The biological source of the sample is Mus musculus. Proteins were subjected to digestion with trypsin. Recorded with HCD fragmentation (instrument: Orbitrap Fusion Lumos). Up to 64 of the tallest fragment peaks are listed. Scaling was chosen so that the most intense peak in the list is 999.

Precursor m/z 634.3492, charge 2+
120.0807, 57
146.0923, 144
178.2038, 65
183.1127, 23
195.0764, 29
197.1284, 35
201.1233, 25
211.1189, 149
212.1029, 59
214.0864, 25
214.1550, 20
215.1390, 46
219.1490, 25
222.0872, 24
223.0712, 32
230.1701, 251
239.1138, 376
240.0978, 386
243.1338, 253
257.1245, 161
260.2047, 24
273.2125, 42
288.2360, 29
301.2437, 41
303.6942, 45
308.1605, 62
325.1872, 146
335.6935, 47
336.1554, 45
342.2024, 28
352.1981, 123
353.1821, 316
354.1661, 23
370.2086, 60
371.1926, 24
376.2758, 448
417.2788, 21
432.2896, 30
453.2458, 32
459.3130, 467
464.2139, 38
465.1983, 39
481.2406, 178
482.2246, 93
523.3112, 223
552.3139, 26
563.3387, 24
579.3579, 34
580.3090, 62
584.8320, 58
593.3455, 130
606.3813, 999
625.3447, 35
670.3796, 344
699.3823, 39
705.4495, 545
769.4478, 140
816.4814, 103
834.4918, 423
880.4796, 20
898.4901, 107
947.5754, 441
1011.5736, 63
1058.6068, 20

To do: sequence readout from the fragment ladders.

The precursor, m/z 634.3492 with charge state 2+, has neutral mass 1266.684 Da.

y ladder (C-terminus first), start = water + proton (19.018):
y1 376.2758: +357.2580 = K(+229.16)
y2 523.3112: +147.0354 = M(+15.99)
y3 670.3796: +147.0684 = F
y4 769.4478: +99.0682 = V
y5 898.4901: +129.0423 = E
y6 1011.5736: +113.0835 = L/I
Mass difference, last y ion to MH+: 256.12 = possibly Q + Q

From the N-terminus, the b series, with one proton (1.007) as its origin:
b2 257.1245: +256.1172 = possibly Q + Q
b3 370.2086: +113.0841 = L/I

Partial sequence: <gap 256.1172>LEVFM[+15.9949]K[+229.1629]. Any L could be I.

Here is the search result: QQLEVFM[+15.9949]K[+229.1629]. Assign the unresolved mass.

QQ accounts for the 256.1172 gap (calc. 256.117).
Calculated mass 1266.684 Da; observed 1266.684 Da.

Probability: 99%
Peak assignments: 120.0807 imm. F, 230.1701 intact tag, 239.1138 b(2)-H2O, 240.0978 b(2)-NH3, 257.1245 b(2), 342.2024 internal LEV, 352.1981 b(3)-H2O, 353.1821 b(3)-NH3, 370.2086 b(3), 371.1926 internal QLE, 376.2758 y(1), 459.3130 y(2)-CH4SO, 481.2406 b(4)-H2O, 482.2246 b(4)-NH3, 523.3112 y(2), 580.3090 b(5)-H2O, 606.3813 y(3)-CH4SO, 625.3447 parent-H2O++, 670.3796 y(3), 705.4495 y(4)-CH4SO, 769.4478 y(4), 834.4918 y(5)-CH4SO, 880.4796 y(5)-H2O, 898.4901 y(5), 947.5754 y(6)-CH4SO, 1011.5736 y(6)